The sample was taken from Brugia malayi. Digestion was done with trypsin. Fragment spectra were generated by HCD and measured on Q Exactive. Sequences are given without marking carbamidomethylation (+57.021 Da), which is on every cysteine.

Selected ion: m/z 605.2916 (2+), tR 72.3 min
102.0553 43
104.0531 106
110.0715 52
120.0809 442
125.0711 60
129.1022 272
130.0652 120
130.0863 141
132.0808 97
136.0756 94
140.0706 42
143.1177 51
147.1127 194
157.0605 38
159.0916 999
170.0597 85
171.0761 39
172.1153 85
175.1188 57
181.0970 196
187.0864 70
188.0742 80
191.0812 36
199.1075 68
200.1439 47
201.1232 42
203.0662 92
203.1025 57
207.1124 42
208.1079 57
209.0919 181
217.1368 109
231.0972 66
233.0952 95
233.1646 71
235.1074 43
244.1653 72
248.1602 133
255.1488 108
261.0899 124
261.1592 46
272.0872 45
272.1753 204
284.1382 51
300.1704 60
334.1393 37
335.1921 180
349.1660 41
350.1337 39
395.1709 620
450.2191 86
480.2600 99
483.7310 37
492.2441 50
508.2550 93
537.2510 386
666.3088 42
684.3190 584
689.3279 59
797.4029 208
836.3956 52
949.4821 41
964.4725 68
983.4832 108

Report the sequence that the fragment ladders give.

The precursor, m/z 605.2916 with charge state 2+, has neutral mass 1208.569 Da.

y series, read from the C-terminus, beginning at water plus a proton (19.018):
y1 147.1127: +128.0949 = K
y2 248.1602: +101.0475 = T
y3 335.1921: +87.0319 = S
y4 450.2191: +115.0270 = D
y5 537.2510: +87.0319 = S
y6 684.3190: +147.0680 = F
y7 797.4029: +113.0839 = L/I
y8 983.4832: +186.0803 = W
Between the last y ion and the whole peptide (MH+): 226.09 = tentatively E + P, order unknown

Putting the steps together: <gap 226.09>WLFSDSTK. This is not a full sequence. Read L as L or I.

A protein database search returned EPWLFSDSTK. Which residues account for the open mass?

- EP: calculated 226.095, observed 226.09
Total: 1208.571 Da calculated, 1208.569 Da from the precursor.

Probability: 99%
Explained peaks: a1 (102.06), imm F (120.08), y1-H2O (129.10), y1-NH3 (130.09), y1 (147.11), imm W (159.09), a2 (199.11), int(SD) (203.07), int(FS-CO) (207.11), b2-H2O (209.09), int(LF-CO) (233.16), int(FS) (235.11), y2 (248.16), int(LF) (261.16), int(WL-CO) (272.18), int(PW) (284.14), int(WL) (300.17), y3 (335.19), int(FSD) (350.13), b3-H2O (395.17), y4 (450.22), y8-NH3²⁺ (483.73), y8²⁺ (492.24), b4-H2O (508.26), y5 (537.25), y6-H2O (666.31), y6 (684.32), y7 (797.40), y8 (983.48)